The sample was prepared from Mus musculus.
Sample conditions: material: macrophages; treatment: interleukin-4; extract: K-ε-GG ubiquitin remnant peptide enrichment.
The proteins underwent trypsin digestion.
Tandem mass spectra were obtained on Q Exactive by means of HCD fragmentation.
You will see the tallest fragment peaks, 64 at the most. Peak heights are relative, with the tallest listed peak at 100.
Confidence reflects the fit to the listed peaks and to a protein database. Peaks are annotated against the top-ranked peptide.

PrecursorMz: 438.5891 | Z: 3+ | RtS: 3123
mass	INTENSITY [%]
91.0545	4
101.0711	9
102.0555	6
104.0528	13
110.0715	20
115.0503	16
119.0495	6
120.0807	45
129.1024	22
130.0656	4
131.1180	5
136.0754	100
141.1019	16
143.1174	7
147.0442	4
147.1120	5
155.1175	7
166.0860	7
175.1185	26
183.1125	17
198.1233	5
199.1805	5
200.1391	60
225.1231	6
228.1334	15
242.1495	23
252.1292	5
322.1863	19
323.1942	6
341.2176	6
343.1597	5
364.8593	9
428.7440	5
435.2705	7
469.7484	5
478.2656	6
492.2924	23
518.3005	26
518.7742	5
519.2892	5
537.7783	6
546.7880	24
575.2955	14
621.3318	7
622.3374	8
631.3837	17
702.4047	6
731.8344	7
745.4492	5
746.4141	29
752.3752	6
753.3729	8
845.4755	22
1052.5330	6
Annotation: y1 +R = 175.1185 | y3 +TK[GG] = 518.3005 | y4 +L = 631.3837 | y5 +D = 746.4141 | y6 +V = 845.4755 | b2 +NL = 228.1334 | b3 +L = 341.2176 | y7-18^2+ = 478.2656 | a2 = 200.1391 | int. QVD = 343.1597 | imm. Q = 101.0711
Peptide: NLLQVDLTK[GG]R (99%)
Mods: a diglycine remnant of ubiquitin on K9
Formula: C56H100N18O18
Bond coverage: 7 of 9
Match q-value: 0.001
Measured neutral mass: 1312.745 Da
Order taken from the database: N1-L2, T8-K9